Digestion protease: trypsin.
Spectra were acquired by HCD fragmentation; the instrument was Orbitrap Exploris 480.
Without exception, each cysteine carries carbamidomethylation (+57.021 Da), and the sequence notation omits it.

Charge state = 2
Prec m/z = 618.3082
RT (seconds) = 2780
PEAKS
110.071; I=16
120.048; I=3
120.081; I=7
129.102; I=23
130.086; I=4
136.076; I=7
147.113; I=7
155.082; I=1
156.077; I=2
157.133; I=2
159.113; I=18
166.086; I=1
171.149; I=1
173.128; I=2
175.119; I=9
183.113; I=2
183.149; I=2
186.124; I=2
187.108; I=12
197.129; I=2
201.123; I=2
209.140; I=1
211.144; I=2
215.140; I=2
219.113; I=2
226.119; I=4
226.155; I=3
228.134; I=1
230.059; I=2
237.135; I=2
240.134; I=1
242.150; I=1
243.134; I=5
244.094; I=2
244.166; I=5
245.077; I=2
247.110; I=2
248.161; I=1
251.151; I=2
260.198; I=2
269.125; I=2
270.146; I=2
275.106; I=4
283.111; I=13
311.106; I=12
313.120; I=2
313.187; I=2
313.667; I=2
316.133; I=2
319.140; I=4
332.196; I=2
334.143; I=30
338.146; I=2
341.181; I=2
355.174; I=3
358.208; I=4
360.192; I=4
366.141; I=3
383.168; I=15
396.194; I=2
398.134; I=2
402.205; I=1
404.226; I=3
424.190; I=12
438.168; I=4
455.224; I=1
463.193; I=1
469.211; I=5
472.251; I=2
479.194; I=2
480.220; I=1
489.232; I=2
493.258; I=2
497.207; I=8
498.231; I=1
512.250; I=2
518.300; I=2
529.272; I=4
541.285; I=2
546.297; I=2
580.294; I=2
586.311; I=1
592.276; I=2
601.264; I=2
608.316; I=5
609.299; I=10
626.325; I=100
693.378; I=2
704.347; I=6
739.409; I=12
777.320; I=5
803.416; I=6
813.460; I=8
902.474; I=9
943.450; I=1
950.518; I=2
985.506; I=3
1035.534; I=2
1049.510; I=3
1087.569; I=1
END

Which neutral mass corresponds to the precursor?
That works out to 1234.602 Da: (m/z − 1.00728) × 2.

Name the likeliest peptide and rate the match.
SVM(ox)YIPGNNPK
Confidence: 99%

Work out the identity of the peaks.
129.10 y1-H2O; 130.09 y1-NH3; 136.08 imm Y; 147.11 y1; 155.08 internal PG; 159.11 a2; 183.15 internal IP-CO; 187.11 b2; 211.14 internal IP; 226.16 y2-H2O; 244.17 y2; 247.11 internal VM(ox); 269.13 internal PGN; 270.15 b3-CH4SO; 283.11 internal M(ox)Y-CO; 311.11 internal M(ox)Y; 313.67 y6 2+; 316.13 b3-H2O; 334.14 b3; 341.18 y3-NH3; 358.21 y3; 383.17 internal PGNN; 424.19 internal M(ox)YI; 455.22 y4-NH3; 469.21 a4; 472.25 y4; 479.19 b4-H2O; 480.22 internal PGNNP; 497.21 b4; 512.25 y5-NH3; 529.27 y5; 586.31 p-CH4SO 2+; 592.28 b5-H2O; 609.30 p-H2O 2+; 626.33 y6; 739.41 y7; 902.47 y8; 985.51 y9-CH4SO; 1049.51 y9
Probably co-isolated: FGNIVYHGATR (2+), giving 175.12 y1; 319.14 b3; 404.23 y4; 541.29 y5; 704.35 y6; 803.42 y7; 1087.57 y10